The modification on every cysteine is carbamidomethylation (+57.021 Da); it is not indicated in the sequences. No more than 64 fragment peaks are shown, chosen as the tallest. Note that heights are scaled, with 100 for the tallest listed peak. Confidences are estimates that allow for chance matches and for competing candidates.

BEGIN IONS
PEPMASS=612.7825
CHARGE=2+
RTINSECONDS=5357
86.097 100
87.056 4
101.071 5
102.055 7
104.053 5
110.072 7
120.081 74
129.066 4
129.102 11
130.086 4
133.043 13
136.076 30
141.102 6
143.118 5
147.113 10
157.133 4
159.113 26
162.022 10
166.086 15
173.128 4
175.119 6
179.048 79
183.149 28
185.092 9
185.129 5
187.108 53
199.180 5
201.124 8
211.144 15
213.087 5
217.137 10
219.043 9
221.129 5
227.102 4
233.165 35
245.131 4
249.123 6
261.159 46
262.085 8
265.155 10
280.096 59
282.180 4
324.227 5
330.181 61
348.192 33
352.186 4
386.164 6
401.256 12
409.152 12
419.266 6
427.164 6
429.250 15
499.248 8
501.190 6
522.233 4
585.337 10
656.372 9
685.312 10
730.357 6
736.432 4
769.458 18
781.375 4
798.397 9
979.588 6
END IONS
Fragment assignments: y(1)+ +C (179.048), y(2)+ +T (280.096), y(3)+ +F (427.164), b(2)+ +DP (213.087), b(5)+ +SSN (501.190), b(7)+ +IA (685.312), b(8)+ +L (798.397), y(2)-H2O+ (262.085), y(3)-H2O+ (409.152), y(4)-H2O+ (522.233), b(8)-NH3+ (781.375), a(2)+ (185.092), int PSSN (386.164), int PSSNI (499.248), imm(L/I) (86.097), imm(N) (87.056), imm(F) (120.081), imm(C(cam)) (133.043)
Proposed peptides:
1. DPSSNIALFTC: near certain
Error: +1.0 ppm
Intensity explained: 41%
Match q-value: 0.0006
Protein match: Kinase, NEK (GL50803_0015409, A8BH19)

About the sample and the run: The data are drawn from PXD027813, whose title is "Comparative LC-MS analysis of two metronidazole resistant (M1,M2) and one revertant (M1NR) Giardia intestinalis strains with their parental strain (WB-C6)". The sample was sourced from Giardia lamblia ATCC 50803. Sample details: material: trophozoite cells; medium: TYI-S-33; strain: WB-C6; genotype: parental, metronidazole sensitive. Digestion of the proteins employed trypsin. The instrument in this experiment was Q Exactive Plus; ions were fragmented by HCD.